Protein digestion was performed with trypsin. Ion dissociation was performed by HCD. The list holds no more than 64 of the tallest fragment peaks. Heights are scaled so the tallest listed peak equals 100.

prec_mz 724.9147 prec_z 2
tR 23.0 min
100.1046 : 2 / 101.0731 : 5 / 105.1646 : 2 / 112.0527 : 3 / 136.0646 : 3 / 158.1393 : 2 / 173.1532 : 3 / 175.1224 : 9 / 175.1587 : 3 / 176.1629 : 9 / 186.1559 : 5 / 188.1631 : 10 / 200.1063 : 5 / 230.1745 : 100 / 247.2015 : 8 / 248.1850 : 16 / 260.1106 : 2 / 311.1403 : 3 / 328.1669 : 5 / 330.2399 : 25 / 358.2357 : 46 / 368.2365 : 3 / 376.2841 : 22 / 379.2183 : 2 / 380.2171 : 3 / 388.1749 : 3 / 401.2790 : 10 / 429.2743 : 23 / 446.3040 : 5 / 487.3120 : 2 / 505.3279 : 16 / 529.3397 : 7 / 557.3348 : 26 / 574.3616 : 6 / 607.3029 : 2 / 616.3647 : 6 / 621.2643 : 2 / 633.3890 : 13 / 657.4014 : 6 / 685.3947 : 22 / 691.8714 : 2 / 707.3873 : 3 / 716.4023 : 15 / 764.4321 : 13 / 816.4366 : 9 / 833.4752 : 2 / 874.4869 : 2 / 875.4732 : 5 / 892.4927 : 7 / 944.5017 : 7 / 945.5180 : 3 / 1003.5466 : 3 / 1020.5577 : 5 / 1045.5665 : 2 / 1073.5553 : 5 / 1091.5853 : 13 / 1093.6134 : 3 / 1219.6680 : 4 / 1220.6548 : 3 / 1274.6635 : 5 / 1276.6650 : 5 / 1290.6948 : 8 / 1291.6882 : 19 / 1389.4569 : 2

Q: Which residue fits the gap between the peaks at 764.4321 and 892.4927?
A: Gap: 128.0606 | Match: glutamine (Q) | Residue mass: 128.0586

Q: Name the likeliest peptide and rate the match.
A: {"(tmt)-QAQQMQEK(tmt)": 0.90}

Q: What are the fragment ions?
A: {"101.0731": "imm Q", "200.1063": "internal AQ", "230.1745": "tag ion", "260.1106": "internal QM", "328.1669": "internal AQQ", "330.2399": "a1+", "358.2357": "b1+", "376.2841": "y1+", "388.1749": "internal QQM", "401.2790": "a2+", "429.2743": "b2+", "487.3120": "y2-H2O+", "505.3279": "y2+", "529.3397": "a3+", "557.3348": "b3+", "616.3647": "y3-NH3+", "633.3890": "y3+", "657.4014": "a4+", "685.3947": "b4+", "716.4023": "precursor-NH3++", "764.4321": "y4+", "816.4366": "b5+", "874.4869": "y5-H2O+", "875.4732": "y5-NH3+", "892.4927": "y5+", "944.5017": "b6+", "1020.5577": "y6+", "1091.5853": "y7+"}

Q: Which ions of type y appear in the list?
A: y1, y2, y3, y4, y5, y6 and y7.

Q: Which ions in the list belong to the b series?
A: b1, b2, b3, b4, b5 and b6.

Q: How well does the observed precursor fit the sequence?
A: Using the theoretical m/z of 724.9002, one obtains an error of +20.0 ppm.

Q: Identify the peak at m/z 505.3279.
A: Peak at m/z 505.3279, assigned y2+: the last 2 residues (EK), charge 1+.